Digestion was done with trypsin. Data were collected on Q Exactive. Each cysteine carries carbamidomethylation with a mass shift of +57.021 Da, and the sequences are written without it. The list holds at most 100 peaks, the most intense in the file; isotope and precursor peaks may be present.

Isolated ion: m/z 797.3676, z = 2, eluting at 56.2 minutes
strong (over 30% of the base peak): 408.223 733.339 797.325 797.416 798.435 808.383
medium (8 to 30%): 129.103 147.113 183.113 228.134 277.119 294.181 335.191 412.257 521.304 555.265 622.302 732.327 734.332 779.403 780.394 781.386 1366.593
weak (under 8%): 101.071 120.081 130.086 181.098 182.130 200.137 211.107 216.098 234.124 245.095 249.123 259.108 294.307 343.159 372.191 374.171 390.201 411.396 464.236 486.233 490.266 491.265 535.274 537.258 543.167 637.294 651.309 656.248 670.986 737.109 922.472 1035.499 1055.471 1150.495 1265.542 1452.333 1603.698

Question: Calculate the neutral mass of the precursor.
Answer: It comes to 1592.721 Da, via (m/z − 1.00728) × 2.

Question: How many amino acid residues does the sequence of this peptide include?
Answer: 14 residues in total.

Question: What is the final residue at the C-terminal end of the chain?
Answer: Lysine, i.e. K.

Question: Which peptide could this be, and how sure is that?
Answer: {"INTDDNIWSAESTK": "fairly confident"}

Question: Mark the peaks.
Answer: 147.11 is y1 +K, 335.19 is y3 +ST, 464.24 is y4 +E, 535.27 is y5 +A, 622.30 is y6 +S, 808.38 is y7 +W, 1035.50 is y9 +NI, 1265.54 is y11 +DD, 1366.59 is y12 +T, 228.13 is b2 +IN, 129.10 is y1-H2O, 130.09 is y1-NH3, 732.33 is y13-NH3 2+, 211.11 is b2-NH3, 656.25 is b6-NH3, 200.14 is a2, 343.16 is int DNI

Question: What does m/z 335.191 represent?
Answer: m/z 335.191 is due to y3, that is, the last 3 residues (STK), charge 1+.

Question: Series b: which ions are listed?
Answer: b2.

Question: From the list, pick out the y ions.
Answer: y1, y3, y4, y5, y6, y7, y9, y11 and y12.

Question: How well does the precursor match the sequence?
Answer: Since the calculated m/z is 797.3732, the error works out to -7.0 ppm.